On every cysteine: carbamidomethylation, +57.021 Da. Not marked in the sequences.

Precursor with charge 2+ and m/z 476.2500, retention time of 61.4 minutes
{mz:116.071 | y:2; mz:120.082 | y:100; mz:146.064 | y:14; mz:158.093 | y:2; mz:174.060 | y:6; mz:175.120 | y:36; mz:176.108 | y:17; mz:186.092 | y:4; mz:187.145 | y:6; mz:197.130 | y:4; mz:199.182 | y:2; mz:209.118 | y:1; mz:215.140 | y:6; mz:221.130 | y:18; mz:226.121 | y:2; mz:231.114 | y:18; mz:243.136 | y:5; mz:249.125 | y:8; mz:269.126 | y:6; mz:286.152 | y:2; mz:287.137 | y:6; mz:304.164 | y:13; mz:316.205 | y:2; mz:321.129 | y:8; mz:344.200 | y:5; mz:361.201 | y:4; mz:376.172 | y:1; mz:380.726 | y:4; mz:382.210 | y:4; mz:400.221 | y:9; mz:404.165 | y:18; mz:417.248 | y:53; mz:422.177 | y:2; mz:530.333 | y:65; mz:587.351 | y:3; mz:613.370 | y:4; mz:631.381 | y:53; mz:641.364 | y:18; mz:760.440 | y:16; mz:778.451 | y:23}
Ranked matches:
1) (ac)-MFTILER 90%
Modifications: acetylation on the N-terminus
Explained intensity: 87%
From protein: Exocyst complex component 3 (EXOC3, O60645)
Measured neutral mass: 950.485 Da
Residues the ladder does not order: none
Interpreted peaks:
imm(F) 120.082
a1 146.064
y1-NH3 158.093
b1 174.060
y1 175.120
internal TI-CO 187.145
internal TI-H2O 197.130
internal TI 215.140
internal FT-CO 221.130
internal FT-H2O 231.114
internal LE 243.136
internal FT 249.125
y2-H2O 286.152
y2-NH3 287.137
y2 304.164
b2 321.129
y6-H2O^2+ 380.726
y3-NH3 400.221
b3-H2O 404.165
y3 417.248
b3 422.177
y4 530.333
y5-H2O 613.370
y5 631.381
y6-H2O 760.440
y6 778.451

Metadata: The origin of the sample is Homo sapiens. Digested with trypsin. Ions fragmented via HCD.